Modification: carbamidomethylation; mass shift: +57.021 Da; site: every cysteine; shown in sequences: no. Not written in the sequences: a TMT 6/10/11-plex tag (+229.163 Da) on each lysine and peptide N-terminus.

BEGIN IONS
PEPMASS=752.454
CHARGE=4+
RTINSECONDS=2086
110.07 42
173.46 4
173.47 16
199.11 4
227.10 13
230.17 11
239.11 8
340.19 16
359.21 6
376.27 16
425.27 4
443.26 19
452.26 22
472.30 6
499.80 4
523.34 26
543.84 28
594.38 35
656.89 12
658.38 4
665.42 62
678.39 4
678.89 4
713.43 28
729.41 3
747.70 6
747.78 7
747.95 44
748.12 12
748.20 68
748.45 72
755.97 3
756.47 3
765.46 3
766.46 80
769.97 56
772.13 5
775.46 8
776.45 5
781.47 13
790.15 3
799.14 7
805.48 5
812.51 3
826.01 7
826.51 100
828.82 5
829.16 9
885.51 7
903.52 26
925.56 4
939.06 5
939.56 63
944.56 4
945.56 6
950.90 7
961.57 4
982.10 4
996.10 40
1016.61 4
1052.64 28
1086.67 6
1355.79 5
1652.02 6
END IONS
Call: EIWAKPELILPELLHTAAFK
Probability: 0.99
Calculated monoisotopic mass: 3005.7926 Da; Matched intensity: 90%; Order not fixed by the main ion series: P6-E7, P11-E12
Fragment assignments: 826.51 -> b10++, 766.46 -> y5, 748.45 -> y5-H2O, 748.20 -> prec-NH3++++, 939.56 -> b12++, 665.42 -> y4, 769.97 -> b9++, 747.95 -> prec-H2O++++, 110.07 -> immonium H, 996.10 -> b13++, 594.38 -> y3, 713.43 -> b8++, 543.84 -> b5++, 1052.64 -> b14++, 523.34 -> y2, 903.52 -> y6, 452.26 -> y6++, 443.26 -> y6-H2O++, 340.19 -> internal PEL, 376.27 -> y1, 227.10 -> internal PE, 781.47 -> b16+++, 656.89 -> b7++, 748.12 -> b15+++ isotope, 230.17 -> intact tag, 829.16 -> b18+++ isotope, 239.11 -> internal HT, 747.78 -> b15+++, 885.51 -> y6-H2O, 359.21 -> b1, 472.30 -> b2, 1652.02 -> b10, 1086.67 -> b5, 828.82 -> b18+++, 1355.79 -> y10, 1016.61 -> y7, 678.89 -> y10++ isotope, 678.39 -> y10++, 658.38 -> b3, 499.80 -> y7-H2O++, 199.11 -> internal PE-CO, 729.41 -> b4

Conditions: The sample material stems from Thermochaetoides thermophila. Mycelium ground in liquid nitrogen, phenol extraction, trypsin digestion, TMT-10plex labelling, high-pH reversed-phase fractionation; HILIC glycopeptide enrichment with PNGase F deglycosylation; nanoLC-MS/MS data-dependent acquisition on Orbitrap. The sample: strain: CGMCC 3.17990; material: mycelium; medium: CCM medium; time: 3 days growth; temperature: 30, 50 and 55 °C mixed in one TMT set; fraction: 3. Digest: trypsin. Precursors were fragmented using HCD; instrument: Q Exactive Plus.